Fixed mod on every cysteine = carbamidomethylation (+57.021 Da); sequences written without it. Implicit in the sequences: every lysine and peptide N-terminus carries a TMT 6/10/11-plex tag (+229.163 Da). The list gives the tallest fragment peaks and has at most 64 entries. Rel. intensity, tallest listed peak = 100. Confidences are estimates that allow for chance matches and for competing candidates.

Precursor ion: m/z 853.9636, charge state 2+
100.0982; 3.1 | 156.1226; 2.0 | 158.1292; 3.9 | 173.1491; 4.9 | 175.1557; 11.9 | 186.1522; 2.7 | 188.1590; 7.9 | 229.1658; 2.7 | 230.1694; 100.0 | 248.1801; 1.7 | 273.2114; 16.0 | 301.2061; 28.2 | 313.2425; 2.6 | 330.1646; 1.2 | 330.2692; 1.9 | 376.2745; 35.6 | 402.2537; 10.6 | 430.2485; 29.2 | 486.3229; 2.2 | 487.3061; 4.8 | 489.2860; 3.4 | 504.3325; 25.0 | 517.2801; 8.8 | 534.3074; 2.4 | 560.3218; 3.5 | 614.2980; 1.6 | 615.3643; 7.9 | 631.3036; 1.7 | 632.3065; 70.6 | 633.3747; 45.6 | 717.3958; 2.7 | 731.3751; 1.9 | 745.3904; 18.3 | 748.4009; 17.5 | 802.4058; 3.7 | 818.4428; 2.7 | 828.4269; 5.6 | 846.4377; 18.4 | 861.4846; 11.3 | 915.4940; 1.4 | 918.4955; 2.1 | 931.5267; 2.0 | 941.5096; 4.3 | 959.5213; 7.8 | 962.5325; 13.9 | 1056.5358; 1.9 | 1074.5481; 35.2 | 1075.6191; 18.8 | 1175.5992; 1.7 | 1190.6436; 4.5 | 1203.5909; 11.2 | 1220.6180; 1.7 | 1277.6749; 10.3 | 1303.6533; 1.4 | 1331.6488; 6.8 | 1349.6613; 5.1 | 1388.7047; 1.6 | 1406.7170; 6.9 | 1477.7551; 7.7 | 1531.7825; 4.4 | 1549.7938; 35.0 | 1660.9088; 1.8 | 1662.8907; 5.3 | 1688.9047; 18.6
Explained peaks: 376.2745 is y(1), 504.3325 is y(2), 633.3747 is y(3), 748.4009 is y(4), 861.4846 is y(5), 962.5325 is y(6), 1075.6191 is y(7), 1190.6436 is y(8), 1277.6749 is y(9), 1406.7170 is y(10), 301.2061 is b(1), 430.2485 is b(2), 517.2801 is b(3), 632.3065 is b(4), 745.3904 is b(5), 846.4377 is b(6), 959.5213 is b(7), 1074.5481 is b(8), 1203.5909 is b(9), 1331.6488 is b(10), 486.3229 is y(2)-H2O, 487.3061 is y(2)-NH3, 615.3643 is y(3)-H2O, 731.3751 is y(4)-NH3, 1388.7047 is y(10)-H2O, 614.2980 is b(4)-H2O, 828.4269 is b(6)-H2O, 941.5096 is b(7)-H2O, 1056.5358 is b(8)-H2O, 273.2114 is a(1), 402.2537 is a(2), 489.2860 is a(3), 717.3958 is a(5), 818.4428 is a(6), 931.5267 is a(7), 1175.5992 is a(9), 1303.6533 is a(10), 330.1646 is DLT internal, 230.1694 is intact tag
Candidates:
1. AESDLTLDEQK [secure]
PTMs: only the fixed ones | Molecular formula: C67[13C]8H125N15[15N]2O27 | Calculated monoisotopic mass: 1705.9140 Da | Intensity explained: 81%

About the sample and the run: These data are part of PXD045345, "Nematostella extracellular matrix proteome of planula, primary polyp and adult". Species sampled: Nematostella vectensis. Conditions of this sample: material: decellularized mesoglea (extracellular matrix). Protein digestion was performed with trypsin. Source instrument: Q Exactive.